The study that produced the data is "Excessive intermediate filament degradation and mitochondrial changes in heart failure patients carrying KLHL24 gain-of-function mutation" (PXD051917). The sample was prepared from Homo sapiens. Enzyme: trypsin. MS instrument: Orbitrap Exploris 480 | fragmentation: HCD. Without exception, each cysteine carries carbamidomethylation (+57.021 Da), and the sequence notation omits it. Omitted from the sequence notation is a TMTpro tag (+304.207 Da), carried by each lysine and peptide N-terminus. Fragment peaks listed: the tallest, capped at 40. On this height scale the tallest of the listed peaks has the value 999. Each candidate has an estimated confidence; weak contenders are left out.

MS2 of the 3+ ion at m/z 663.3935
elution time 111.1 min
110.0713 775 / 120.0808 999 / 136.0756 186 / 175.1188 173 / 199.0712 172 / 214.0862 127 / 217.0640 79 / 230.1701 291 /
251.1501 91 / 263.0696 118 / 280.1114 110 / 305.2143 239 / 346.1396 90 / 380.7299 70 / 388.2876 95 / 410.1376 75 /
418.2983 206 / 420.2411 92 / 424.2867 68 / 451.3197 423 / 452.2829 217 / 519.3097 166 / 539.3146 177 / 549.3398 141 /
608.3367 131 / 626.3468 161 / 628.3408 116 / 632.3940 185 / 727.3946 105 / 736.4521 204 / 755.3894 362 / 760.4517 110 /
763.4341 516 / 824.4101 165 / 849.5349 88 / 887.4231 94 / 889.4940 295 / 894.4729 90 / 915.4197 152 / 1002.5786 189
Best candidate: DVIQELHLGLDK, confident, 99%
Mods: only the fixed ones | Chemical formula: C77[13C]14H152N18[15N]4O26 | Error: -0.6 ppm | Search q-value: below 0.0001 | Protein match: SH3 domain-binding protein 4 (SH3BP4, Q9P0V3) | Protein positions: 912-923 | Organism: Homo sapiens | Neutral mass: 1987.159 Da
Peaks accounted for: 110.0713 is Imm-H, 305.2143 is cleaved tag, 420.2411 is b1, 451.3197 is y1, 519.3097 is b2, 632.3940 is b3, 736.4521 is y4, 760.4517 is b4, 849.5349 is y5, 889.4940 is b5, 1002.5786 is b6